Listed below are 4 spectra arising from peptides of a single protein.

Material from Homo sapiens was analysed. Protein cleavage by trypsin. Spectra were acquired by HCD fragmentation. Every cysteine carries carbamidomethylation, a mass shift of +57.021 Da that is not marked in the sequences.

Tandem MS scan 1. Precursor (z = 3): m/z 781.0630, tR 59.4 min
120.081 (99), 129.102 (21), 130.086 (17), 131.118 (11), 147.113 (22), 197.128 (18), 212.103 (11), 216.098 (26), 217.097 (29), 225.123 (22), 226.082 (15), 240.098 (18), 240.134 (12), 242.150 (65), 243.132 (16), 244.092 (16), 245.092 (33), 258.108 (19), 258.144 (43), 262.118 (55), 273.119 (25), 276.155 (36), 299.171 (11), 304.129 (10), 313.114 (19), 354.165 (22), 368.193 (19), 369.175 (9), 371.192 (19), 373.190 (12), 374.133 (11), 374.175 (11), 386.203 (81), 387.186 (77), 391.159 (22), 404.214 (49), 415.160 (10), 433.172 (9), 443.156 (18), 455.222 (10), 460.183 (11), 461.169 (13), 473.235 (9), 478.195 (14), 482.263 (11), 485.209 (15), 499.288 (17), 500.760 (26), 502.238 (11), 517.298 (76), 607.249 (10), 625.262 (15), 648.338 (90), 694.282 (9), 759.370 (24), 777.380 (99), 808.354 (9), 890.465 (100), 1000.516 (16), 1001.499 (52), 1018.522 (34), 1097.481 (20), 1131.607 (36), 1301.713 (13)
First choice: FNESFSLSQGLLQLEMLQEK 99%
Interpreted peaks:
immonium F	120.081
y1-H2O	129.102
y1-NH3	130.086
y1	147.113
internal SQ	216.098
internal LE-H2O	225.123
internal NE-H2O	226.082
internal QE-H2O	240.098
internal LQ	242.150
internal LE	243.132
internal NE	244.092
b2-NH3	245.092
internal QE	258.108
y2-H2O	258.144
b2	262.118
internal SQG	273.119
y2	276.155
internal QGL	299.171
internal QLE	371.192
internal MLQ	373.190
b3-NH3	374.133
internal LEM	374.175
y3-H2O	386.203
y3-NH3	387.186
b3	391.159
y3	404.214
b4-H2O	460.183
b4-NH3	461.169
b4	478.195
y4-H2O	499.288
y8-H2O++	500.760
y4	517.298
b5-H2O	607.249
b5	625.262
y5	648.338
b6-H2O	694.282
y6-H2O	759.370
y6	777.380
b7-NH3	808.354
y7	890.465
y8-H2O	1000.516
y8-NH3	1001.499
y8	1018.522
b10	1097.481
y9	1131.607
y11	1301.713

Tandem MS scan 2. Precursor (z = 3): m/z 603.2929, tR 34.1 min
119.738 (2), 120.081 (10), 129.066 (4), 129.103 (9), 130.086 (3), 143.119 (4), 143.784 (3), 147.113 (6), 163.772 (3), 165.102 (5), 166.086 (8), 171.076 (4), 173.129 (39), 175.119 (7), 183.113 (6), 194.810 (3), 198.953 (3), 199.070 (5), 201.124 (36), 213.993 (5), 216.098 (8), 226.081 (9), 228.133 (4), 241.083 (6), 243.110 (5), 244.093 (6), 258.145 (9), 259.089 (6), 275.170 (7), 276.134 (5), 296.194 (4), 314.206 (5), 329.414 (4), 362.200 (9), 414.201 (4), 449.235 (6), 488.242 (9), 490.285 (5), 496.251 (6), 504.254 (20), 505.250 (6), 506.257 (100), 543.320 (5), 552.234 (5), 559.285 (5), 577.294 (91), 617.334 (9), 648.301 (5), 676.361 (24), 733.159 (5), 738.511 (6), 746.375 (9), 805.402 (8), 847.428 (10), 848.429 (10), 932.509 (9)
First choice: SLLNQGSSSEEVAGSSQK 99%
Interpreted peaks:
internal AG	129.066
y1-H2O	129.103
y1-NH3	130.086
y1	147.113
a2	173.129
b2-H2O	183.113
b2	201.124
internal SQ	216.098
internal LN	228.133
internal NQ	243.110
y2-NH3	258.145
y2	275.170
b3-H2O	296.194
b3	314.206
y3	362.200
y4	449.235
y5-H2O	488.242
y5	506.257
y6-H2O	559.285
y6	577.294
y7	676.361
y8	805.402

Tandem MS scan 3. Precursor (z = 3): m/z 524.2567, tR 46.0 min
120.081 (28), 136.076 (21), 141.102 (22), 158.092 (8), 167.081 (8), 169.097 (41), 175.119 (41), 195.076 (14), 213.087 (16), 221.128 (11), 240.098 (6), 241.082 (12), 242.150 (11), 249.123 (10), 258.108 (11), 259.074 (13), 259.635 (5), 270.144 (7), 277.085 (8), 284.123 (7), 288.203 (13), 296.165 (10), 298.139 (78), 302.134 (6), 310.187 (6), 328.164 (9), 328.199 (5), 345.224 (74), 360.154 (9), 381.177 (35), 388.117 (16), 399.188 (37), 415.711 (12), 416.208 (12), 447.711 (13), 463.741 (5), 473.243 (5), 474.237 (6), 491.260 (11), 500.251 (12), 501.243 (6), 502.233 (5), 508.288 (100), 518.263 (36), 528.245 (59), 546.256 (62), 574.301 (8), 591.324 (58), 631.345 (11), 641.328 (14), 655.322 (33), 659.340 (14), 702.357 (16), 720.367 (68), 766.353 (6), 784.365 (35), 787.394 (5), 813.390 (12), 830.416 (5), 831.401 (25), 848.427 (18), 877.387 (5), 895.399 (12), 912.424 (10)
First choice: PAETFLQEM(+15.99)YGLR 99%
Interpreted peaks:
immonium F	120.081
immonium Y	136.076
a2	141.102
y1-NH3	158.092
b2	169.097
y1	175.119
internal TF-CO	221.128
internal QE-H2O	240.098
internal LQ	242.150
internal TF	249.123
internal QE	258.108
internal EM(+15.99)-H2O	259.074
a3	270.144
internal EM(+15.99)	277.085
internal AET-H2O	284.123
y2	288.203
y5-CH4SO++	296.165
b3	298.139
internal AET	302.134
y5++	328.164
y3-NH3	328.199
y3	345.224
b4-H2O	381.177
b4	399.188
y7-H2O++	447.711
y4-NH3	491.260
y4	508.288
a5	518.263
b5-H2O	528.245
b5	546.256
y5-CH4SO	591.324
a6	631.345
b6-H2O	641.328
y5	655.322
b6	659.340
y6-CH4SO	720.367
y6-H2O	766.353
y6	784.365
b7	787.394
y7-CH4SO	848.427
y7-NH3	895.399
y7	912.424

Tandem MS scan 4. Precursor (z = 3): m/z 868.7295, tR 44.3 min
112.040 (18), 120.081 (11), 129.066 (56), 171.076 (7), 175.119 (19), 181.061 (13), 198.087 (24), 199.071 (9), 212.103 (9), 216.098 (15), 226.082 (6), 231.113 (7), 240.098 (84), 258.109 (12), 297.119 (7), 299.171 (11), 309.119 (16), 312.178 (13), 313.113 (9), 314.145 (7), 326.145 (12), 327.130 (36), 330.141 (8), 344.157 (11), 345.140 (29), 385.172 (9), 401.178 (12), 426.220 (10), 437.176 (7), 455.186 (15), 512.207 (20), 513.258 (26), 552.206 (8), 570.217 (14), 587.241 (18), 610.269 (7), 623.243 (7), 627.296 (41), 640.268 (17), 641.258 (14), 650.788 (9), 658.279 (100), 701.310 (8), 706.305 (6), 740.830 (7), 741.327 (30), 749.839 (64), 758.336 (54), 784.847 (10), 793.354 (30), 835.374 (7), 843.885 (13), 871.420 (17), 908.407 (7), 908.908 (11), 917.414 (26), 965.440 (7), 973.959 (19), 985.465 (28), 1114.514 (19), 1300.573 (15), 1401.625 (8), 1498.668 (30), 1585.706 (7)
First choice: (+42.01)-SQSQNAIFTSPTGEENLMNSNHR 99%
Interpreted peaks:
immonium F	120.081
y1	175.119
internal QS-H2O	198.087
internal QS	216.098
b2-H2O	240.098
b2	258.109
internal NAI	299.171
y2	312.178
internal QNA	314.145
internal QSQ-H2O	326.145
b3-H2O	327.130
internal SQN	330.141
internal QSQ	344.157
b3	345.140
internal PTGE	385.172
internal SQNA	401.178
y3	426.220
b4-H2O	455.186
y4	513.258
b5-NH3	570.217
b5	587.241
y5-NH3	610.269
y5	627.296
b6-H2O	640.268
b6-NH3	641.258
y11++	650.788
b6	658.279
y12++	701.310
y13-H2O++	740.830
y13-NH3++	741.327
y13++	749.839
y6	758.336
y14-NH3++	784.847
y14++	793.354
y15-NH3++	835.374
y15++	843.885
y7	871.420
y16-H2O++	908.407
y16-NH3++	908.908
y16++	917.414
y17-NH3++	965.440
y17++	973.959
y8	985.465
y9	1114.514
y11	1300.573
y12	1401.625
y13	1498.668
y14	1585.706

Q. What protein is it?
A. Trafficking kinesin-binding protein 2 (TRAK2, O60296).

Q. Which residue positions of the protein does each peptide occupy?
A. SQSQNAIFTSPTGEENLMNSNHR (2-24), FNESFSLSQGLLQLEMLQEK (197-216), SLLNQGSSSEEVAGSSQK (453-470), PAETFLQEMYGLR (807-819).

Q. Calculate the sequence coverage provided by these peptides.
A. The coverage comes to 74 of 914 residues, or 8%.